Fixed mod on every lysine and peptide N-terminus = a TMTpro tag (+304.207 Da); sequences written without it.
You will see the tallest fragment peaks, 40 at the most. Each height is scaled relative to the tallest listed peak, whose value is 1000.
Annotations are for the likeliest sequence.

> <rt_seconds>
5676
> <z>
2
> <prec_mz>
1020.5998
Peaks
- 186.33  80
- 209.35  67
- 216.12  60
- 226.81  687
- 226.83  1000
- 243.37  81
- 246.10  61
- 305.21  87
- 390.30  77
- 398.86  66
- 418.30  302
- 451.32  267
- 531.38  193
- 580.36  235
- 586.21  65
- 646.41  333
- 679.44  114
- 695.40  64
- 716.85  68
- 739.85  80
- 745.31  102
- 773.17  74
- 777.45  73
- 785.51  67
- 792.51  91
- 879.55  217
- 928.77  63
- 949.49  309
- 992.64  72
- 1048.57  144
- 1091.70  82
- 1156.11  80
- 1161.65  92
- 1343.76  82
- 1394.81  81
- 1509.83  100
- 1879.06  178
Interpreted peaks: 646.41 -> b3; 949.49 -> b6; 418.30 -> b1; 451.32 -> y1; 580.36 -> y2; 879.55 -> y5; 531.38 -> b2; 1048.57 -> b7; 679.44 -> y3; 1509.83 -> y11; 1161.65 -> b8; 792.51 -> y4; 305.21 -> tag ion; 1343.76 -> b10-H2O; 1091.70 -> y7; 1394.81 -> y10; 390.30 -> a1; 777.45 -> b4; 992.64 -> y6
Hits:
1) ILDMGDVLSLVEK - firm, 99%
Modifications: only the fixed ones; Mass error: +0.8 ppm; Share of listed intensity explained: 50%; Species: Bdellovibrio bacteriovorus; Neutral mass: 2039.185 Da; Residues the ladder does not order: G5-D6

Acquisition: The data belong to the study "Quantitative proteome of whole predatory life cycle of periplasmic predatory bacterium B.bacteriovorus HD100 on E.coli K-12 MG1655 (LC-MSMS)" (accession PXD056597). Biological source: Bdellovibrio bacteriovorus HD100. Conditions of this sample: strain: HD100 and K-12 MG1655; material: cell pellet; genotype: wild type; medium: Ca/HEPES buffer. Digestion: trypsin. Instrument: Orbitrap Fusion Lumos.